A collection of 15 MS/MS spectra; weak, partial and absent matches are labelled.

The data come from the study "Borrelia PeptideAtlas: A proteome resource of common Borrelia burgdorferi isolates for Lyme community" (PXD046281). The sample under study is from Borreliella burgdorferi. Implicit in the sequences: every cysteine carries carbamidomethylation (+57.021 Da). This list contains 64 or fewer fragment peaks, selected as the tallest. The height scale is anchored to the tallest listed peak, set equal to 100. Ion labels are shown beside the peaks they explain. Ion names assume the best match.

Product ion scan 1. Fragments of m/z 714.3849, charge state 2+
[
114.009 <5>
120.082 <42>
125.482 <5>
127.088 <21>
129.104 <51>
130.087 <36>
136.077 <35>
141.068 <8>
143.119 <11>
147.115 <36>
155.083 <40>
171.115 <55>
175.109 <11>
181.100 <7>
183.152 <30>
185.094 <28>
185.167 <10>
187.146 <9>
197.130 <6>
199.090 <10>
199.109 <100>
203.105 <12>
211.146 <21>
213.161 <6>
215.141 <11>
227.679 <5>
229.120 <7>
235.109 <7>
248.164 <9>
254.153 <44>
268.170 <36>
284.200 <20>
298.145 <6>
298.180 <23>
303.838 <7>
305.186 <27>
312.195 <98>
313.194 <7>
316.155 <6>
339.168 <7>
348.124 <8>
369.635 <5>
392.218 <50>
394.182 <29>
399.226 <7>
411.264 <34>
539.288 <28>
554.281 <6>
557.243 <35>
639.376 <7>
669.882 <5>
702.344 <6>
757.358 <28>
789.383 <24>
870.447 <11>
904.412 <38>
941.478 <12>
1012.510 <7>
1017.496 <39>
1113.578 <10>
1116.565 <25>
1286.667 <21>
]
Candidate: unassigned

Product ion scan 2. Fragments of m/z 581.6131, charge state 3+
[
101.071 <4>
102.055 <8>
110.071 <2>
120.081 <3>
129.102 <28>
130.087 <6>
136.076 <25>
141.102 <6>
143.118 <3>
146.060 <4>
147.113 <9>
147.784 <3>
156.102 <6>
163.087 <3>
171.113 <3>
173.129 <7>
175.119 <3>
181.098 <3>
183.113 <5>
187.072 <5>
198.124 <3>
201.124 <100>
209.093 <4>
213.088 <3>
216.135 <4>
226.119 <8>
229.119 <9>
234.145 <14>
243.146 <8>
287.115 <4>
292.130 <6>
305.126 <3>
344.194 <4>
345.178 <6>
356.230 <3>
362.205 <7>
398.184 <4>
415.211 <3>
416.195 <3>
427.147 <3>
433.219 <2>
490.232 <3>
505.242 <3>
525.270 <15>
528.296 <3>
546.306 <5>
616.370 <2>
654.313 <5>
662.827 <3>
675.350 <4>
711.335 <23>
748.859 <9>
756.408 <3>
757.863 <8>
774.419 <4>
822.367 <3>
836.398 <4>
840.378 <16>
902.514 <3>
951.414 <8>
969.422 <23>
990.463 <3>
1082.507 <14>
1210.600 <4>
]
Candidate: no peptide assigned

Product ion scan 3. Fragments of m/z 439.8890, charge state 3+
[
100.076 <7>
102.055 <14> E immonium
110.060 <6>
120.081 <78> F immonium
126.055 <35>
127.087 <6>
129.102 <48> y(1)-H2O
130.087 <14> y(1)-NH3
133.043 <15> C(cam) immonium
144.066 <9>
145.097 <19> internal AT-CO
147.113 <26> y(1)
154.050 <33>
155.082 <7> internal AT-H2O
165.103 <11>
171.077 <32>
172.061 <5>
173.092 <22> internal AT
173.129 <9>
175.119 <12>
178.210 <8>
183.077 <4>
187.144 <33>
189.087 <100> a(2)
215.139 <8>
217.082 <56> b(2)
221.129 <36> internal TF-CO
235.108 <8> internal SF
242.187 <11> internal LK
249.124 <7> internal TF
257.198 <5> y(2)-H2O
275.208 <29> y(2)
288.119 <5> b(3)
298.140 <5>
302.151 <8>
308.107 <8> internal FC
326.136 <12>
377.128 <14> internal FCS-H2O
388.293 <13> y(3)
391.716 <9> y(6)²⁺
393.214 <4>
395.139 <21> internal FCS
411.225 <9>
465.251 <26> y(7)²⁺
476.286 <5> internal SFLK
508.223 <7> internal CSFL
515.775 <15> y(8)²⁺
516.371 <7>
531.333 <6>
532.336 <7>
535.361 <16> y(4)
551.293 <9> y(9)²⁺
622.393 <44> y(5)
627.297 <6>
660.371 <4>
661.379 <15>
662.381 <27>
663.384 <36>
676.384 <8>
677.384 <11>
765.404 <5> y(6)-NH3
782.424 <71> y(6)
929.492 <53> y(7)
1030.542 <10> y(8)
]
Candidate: SEATFCSFLKK
Probability correct: 0.99
Residues the ladder does not order: S1-E2

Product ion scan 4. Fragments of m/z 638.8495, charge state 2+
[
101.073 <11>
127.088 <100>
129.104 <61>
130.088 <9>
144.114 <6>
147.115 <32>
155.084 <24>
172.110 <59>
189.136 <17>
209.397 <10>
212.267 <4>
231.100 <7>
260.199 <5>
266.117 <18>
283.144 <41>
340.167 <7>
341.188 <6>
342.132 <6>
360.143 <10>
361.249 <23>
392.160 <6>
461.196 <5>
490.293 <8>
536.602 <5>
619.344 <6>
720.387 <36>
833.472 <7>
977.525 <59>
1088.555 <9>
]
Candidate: unassigned

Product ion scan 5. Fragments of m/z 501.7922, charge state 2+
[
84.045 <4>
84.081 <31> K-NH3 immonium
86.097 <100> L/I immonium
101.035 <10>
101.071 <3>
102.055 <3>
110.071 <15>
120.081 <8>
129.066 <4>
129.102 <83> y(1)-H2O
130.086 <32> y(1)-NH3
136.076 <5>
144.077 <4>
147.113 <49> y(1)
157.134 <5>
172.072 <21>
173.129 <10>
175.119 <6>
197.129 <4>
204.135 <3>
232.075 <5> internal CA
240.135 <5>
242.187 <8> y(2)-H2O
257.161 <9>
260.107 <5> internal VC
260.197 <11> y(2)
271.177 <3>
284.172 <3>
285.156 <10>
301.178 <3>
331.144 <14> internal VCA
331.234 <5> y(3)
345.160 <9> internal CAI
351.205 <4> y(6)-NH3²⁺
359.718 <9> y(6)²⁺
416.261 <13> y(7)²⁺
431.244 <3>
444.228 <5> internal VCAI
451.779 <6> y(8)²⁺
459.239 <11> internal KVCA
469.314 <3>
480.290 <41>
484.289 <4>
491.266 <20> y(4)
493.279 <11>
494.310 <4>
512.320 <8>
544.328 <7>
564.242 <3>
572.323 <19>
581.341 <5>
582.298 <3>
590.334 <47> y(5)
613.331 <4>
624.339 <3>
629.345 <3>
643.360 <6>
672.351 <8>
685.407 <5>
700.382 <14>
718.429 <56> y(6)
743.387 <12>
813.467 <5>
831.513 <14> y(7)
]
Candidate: (+42.01)-GALKVCAIK isolated at M+1
Probability correct: 0.90
Residues the ladder does not order: none

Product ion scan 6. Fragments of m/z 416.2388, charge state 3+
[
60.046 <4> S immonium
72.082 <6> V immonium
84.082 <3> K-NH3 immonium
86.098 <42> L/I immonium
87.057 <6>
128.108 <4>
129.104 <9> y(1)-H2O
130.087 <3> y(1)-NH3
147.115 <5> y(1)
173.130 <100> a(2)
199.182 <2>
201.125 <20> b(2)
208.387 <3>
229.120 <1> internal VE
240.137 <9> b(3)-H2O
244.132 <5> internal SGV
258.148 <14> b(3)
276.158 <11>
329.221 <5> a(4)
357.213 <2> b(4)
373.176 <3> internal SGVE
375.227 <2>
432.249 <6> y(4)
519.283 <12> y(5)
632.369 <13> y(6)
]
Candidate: LSGVEKLSN(+0.98)AVK isolated at M+1
Probability correct: 0.99
Residues the ladder does not order: L1-S2, E5-K6, N9-V11

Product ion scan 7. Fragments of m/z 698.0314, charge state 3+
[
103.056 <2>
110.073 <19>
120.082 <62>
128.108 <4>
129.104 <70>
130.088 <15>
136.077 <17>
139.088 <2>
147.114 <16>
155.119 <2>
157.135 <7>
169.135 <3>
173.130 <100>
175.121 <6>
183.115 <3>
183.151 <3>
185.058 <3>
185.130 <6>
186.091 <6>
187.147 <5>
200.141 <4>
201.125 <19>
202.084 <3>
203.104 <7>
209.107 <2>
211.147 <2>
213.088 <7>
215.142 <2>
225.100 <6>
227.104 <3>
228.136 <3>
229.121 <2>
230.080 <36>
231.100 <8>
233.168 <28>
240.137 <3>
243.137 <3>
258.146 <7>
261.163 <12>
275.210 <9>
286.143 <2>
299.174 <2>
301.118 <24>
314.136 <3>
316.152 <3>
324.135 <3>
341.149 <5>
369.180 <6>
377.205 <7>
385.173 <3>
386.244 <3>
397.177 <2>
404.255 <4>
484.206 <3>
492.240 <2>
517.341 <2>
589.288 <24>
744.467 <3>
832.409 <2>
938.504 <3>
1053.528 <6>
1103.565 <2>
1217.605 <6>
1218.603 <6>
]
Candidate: no reliable match

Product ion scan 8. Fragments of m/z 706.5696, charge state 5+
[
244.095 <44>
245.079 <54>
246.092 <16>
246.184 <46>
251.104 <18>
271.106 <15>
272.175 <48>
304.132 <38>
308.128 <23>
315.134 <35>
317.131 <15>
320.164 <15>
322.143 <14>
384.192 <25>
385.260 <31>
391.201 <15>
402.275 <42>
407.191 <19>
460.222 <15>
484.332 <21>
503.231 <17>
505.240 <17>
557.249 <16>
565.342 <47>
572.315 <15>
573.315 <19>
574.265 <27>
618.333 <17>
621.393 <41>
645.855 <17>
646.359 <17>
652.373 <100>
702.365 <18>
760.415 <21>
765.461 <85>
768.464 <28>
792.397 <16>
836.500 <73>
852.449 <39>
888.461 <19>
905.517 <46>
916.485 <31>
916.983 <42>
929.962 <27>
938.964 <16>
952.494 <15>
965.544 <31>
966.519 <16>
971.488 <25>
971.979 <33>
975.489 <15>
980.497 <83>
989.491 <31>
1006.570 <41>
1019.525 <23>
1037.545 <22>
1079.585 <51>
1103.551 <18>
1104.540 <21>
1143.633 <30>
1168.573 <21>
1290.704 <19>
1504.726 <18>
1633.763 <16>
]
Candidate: unknown

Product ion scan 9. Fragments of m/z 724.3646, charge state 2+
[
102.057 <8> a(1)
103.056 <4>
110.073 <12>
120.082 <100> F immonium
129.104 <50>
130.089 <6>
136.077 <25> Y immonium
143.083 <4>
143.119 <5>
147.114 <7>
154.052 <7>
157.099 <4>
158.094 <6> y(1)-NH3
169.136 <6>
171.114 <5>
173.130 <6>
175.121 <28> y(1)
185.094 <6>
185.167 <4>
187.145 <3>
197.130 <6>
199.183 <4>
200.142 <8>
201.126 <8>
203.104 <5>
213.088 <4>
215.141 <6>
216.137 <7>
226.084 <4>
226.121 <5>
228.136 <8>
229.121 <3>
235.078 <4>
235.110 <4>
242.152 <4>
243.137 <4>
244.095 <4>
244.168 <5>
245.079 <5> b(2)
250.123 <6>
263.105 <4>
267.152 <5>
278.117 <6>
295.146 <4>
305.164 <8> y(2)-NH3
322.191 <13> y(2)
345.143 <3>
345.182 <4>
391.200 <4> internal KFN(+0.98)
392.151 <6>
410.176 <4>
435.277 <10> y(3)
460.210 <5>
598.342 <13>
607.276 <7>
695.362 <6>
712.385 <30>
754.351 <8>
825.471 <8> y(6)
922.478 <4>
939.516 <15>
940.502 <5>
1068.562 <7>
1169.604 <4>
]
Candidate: EN(+0.98)YSKFN(+0.98)KLFR
Probability correct: 0.60
Not ruled out: ENYSKFN(+0.98)KLFR isolated at M+1 (0.40)
Either deamidation, or the instrument picked a heavier isotope.

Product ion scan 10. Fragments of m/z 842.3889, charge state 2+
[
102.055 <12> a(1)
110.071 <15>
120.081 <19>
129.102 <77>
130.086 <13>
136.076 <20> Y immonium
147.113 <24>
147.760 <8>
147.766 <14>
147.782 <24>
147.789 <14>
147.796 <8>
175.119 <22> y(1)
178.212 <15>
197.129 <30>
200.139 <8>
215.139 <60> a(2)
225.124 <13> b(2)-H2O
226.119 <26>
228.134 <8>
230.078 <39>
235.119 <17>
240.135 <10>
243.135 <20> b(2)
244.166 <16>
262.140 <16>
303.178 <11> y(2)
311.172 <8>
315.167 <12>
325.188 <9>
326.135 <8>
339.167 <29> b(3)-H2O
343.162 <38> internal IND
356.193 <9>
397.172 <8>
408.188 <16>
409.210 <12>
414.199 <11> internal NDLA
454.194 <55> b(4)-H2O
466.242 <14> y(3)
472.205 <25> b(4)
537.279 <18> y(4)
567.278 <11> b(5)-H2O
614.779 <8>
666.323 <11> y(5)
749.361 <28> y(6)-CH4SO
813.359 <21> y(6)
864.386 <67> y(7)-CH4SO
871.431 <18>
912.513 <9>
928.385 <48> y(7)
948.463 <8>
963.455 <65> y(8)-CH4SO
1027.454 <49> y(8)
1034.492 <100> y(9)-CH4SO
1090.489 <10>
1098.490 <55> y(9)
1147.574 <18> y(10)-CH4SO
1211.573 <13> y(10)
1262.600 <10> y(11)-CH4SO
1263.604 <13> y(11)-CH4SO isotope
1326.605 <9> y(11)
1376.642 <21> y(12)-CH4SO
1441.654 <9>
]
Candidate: EINDLAVDM(+15.99)EAYQR isolated at M+1
Probability correct: 0.99
Residues the ladder does not order: E1-I2

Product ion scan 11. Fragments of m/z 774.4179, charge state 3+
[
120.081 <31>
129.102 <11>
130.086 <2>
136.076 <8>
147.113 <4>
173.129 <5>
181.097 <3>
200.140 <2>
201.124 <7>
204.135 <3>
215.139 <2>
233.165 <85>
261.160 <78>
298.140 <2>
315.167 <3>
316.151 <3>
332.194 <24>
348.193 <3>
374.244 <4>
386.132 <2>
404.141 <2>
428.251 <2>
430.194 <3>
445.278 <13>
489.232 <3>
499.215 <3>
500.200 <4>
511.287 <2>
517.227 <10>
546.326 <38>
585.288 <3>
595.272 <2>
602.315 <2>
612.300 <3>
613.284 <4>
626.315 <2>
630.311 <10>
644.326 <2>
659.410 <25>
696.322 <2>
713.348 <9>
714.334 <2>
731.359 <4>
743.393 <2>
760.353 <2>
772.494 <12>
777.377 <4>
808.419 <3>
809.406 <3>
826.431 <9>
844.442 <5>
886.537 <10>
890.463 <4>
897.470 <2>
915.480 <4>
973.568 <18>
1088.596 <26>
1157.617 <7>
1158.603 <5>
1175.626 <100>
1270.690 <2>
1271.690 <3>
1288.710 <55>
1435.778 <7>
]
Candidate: unknown

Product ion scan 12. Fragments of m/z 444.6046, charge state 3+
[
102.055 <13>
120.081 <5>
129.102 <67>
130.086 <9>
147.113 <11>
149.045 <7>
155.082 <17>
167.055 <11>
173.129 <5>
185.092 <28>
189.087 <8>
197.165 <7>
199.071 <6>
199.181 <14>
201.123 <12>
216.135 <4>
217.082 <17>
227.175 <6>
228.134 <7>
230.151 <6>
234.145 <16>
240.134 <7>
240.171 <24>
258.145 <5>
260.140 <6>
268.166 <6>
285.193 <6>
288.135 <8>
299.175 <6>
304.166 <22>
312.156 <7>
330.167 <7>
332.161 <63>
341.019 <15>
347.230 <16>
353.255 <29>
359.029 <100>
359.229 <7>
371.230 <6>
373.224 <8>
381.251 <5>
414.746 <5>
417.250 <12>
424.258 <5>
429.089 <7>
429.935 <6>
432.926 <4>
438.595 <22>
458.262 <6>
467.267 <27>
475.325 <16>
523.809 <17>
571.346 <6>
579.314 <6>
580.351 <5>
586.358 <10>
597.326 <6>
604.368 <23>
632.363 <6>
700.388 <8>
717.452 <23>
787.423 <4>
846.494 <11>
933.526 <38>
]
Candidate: none found

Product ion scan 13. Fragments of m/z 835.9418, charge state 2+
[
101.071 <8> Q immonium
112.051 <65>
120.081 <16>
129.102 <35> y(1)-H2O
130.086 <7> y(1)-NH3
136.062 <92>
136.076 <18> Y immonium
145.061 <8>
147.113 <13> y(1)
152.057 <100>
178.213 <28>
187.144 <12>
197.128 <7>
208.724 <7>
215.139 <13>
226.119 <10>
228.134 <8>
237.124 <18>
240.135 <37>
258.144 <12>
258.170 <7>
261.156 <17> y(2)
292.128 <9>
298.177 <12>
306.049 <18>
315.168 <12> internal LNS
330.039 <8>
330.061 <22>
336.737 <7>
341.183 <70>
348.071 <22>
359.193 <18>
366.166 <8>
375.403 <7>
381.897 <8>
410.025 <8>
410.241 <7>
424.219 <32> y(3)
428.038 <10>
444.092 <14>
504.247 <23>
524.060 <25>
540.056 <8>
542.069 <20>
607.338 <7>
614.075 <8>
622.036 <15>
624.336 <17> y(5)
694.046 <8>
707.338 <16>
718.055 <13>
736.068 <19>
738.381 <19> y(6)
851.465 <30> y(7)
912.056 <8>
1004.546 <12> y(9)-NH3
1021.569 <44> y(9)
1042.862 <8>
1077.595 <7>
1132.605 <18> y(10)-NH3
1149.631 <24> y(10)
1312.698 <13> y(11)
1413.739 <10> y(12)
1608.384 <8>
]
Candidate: (+42.01)-TITYQGILNSIYNK isolated at M+1
Probability correct: 0.99
Residues the ladder does not order: T1-I2, G6-I7, S10-I11

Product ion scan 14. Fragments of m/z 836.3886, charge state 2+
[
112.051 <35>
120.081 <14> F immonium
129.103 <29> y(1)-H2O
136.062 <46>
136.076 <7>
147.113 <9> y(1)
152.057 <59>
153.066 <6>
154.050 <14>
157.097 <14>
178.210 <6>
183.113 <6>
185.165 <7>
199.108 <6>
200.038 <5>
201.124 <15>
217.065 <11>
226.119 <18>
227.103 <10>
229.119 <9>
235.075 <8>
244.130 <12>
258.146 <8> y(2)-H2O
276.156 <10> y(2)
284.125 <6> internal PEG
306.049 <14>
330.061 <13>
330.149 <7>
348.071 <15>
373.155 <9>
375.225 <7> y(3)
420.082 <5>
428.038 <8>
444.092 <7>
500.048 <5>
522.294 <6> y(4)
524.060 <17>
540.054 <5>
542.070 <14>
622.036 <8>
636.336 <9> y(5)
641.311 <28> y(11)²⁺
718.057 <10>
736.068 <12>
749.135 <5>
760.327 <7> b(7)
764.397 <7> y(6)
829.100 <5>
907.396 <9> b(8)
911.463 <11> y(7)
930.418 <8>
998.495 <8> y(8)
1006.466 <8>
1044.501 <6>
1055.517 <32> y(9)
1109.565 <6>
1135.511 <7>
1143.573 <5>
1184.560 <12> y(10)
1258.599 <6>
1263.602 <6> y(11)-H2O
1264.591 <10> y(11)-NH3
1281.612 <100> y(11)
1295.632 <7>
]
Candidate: (+42.01)-ISM(+15.99)PEGSFQNFVEK isolated at M+1
Probability correct: 0.99
Residues the ladder does not order: I1-M3

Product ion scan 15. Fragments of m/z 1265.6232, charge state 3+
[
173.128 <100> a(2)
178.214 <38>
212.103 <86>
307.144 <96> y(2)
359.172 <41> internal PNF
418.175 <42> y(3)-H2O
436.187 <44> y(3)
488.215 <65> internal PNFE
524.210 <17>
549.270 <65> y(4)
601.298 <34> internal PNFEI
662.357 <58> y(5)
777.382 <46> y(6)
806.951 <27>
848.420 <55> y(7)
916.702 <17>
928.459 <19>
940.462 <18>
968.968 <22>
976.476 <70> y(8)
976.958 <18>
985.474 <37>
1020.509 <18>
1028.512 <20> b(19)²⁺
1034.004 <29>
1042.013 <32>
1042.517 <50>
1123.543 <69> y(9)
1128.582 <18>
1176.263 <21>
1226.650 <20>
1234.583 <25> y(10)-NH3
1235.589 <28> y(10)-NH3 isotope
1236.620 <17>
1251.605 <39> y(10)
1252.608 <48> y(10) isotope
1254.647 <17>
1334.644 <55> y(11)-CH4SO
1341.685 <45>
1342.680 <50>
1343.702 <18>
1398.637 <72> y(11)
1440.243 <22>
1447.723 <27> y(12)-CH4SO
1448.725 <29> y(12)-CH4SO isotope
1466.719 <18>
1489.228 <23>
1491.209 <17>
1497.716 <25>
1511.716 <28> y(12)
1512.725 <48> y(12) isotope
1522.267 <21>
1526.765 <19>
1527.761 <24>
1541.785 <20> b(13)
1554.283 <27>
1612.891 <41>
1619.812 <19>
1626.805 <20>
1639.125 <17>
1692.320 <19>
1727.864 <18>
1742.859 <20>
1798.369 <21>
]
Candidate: SIPNFEIQELRVDGGASQNNLLM(+15.99)QFQADLLECK isolated at M+1
Probability correct: 0.45
Not ruled out: SIPNFEIQELRVDGGASQNN(+0.98)LLM(+15.99)QFQADLLECK (0.20); SIPNFEIQ(+0.98)ELRVDGGASQNNLLM(+15.99)QFQADLLECK (0.15); SIPNFEIQELRVDGGASQN(+0.98)NLLM(+15.99)QFQADLLECK (0.05)